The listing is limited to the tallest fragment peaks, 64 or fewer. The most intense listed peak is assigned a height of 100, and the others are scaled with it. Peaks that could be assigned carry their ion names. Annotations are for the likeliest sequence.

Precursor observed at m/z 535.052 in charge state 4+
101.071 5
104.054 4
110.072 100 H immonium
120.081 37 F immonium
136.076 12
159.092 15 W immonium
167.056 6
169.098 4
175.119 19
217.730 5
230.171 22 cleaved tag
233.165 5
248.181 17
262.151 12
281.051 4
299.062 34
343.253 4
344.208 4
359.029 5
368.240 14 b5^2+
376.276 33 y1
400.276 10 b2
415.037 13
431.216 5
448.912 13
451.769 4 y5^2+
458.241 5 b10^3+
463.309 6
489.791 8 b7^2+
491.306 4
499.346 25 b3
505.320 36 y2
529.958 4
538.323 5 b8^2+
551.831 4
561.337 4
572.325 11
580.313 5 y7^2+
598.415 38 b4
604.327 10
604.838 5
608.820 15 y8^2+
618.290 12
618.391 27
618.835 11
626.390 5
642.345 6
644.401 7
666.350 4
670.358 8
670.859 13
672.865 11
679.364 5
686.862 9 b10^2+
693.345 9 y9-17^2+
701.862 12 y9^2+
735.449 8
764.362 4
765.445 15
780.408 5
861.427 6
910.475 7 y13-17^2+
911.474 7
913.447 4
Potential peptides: {"[TMT6plex]-AVVVHWGPC[Carbamidomethyl]HFLEK[TMT6plex]": "confident, 99%"}
PTMs: a TMT 6/10/11-plex tag on the N-terminus, carbamidomethylation on C9 and a TMT 6/10/11-plex tag on K14
Calculated monoisotopic mass: 2136.1708 Da
Intensity explained: 52%
Cleavages seen: 11 of 13
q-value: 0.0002
Source protein: Signal peptide peptidase-like 2A (Sppl2a, A0A0G2JYA3)
Precursor neutral mass: 2136.179 Da

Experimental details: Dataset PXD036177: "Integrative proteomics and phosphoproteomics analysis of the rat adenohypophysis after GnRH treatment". Source organism: Rattus norvegicus. Sample conditions: material: adenohypophysis; multiplexed conditions: negative control and GnRH (gonadorelin) treated. Peptides were produced with trypsin as the protease. MS instrument: Q Exactive HF | fragmentation: HCD.